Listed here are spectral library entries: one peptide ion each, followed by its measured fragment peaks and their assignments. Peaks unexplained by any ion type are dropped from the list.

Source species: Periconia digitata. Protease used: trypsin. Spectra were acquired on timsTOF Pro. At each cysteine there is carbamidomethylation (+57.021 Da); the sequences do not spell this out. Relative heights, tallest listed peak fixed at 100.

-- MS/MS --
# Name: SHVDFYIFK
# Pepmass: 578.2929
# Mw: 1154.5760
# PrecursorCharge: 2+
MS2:
1155.572 Th, 100.0 p
931.487 Th, 48.0 y7
749.320 Th, 38.9 b6
832.417 Th, 21.7 y6
862.407 Th, 18.2 b7
534.774 Th, 17.6 y8^2
586.256 Th, 11.6 b5
717.387 Th, 11.0 y5
225.094 Th, 5.5 b2
324.161 Th, 4.5 b3
570.315 Th, 4.4 y4
558.260 Th, 3.5 a5
407.264 Th, 3.5 y3
439.189 Th, 2.8 b4
844.400 Th, 2.2 b7-18
294.174 Th, 2.1 y2
913.480 Th, 2.1 y7-18
991.477 Th, 2.0 b8-18
731.308 Th, 1.7 b6-18
Match probability: 0.99

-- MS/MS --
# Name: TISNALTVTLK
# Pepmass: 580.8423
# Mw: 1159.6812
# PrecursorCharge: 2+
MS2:
946.550 Th, 100.0 y9
674.437 Th, 14.5 y6
561.355 Th, 12.5 y5
859.518 Th, 11.4 y8
745.476 Th, 10.6 y7
928.531 Th, 5.5 y9-18
782.438 Th, 4.8 b8-18
398.207 Th, 3.6 b4-18
683.364 Th, 2.8 b7-18
460.313 Th, 2.8 y4
487.250 Th, 2.0 b5
727.463 Th, 1.3 y7-18
530.321 Th, 1.2 y10^2
465.268 Th, 1.1 y9-17^2
361.245 Th, 1.0 y3
Match probability: 0.99

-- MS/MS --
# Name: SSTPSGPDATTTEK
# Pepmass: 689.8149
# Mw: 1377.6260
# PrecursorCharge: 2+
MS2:
1103.513 Th, 100.0 y11
1186.545 Th, 27.6 y12-18
1204.557 Th, 20.3 y12
594.278 Th, 9.8 y12-17^2
862.404 Th, 7.8 y8
919.429 Th, 7.8 y9
1006.468 Th, 5.9 y10
1232.539 Th, 2.6 b13
258.109 Th, 2.4 b3-18
431.716 Th, 1.8 y8^2
765.353 Th, 1.3 y7
729.313 Th, 1.3 b8
988.446 Th, 1.2 y10-18
Match probability: 0.99

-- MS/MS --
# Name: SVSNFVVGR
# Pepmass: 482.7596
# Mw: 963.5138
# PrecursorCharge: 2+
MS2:
778.414 Th, 100.0 y7
577.339 Th, 20.6 y5
691.385 Th, 16.0 y6
430.272 Th, 10.8 y4
761.391 Th, 8.2 y7-17
331.204 Th, 7.0 y3
349.146 Th, 2.3 internal-SNF
535.246 Th, 1.9 b5
674.361 Th, 1.9 y6-17
877.482 Th, 1.3 y8
Match probability: 0.99